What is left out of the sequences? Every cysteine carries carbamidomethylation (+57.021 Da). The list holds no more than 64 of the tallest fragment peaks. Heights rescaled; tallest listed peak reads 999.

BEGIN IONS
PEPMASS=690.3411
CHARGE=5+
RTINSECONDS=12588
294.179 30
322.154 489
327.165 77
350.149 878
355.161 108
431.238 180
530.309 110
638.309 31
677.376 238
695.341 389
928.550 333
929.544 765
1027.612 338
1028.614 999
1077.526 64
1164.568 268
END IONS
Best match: QSGTVKWFNDEKGYGFITPQSGDDLFVHFK [60%]; another sequence or form [40%]
Peak labels:
695.341 → y12++
1164.568 → y10
677.376 → y5
431.238 → y3
530.309 → y4
327.165 → internal-TPQ
1077.526 → y9
638.309 → y11-NH3++
294.179 → y2

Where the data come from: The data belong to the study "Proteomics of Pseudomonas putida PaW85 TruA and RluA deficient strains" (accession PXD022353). The sample derives from Pseudomonas putida KT2440. The sample: strain: PaW85 (KT2440 isogenic); material: whole cells; genotype: wild type; medium: M9 glucose + casamino acids; time: mid-log phase. Enzyme: trypsin. Instrument used: LTQ Orbitrap XL.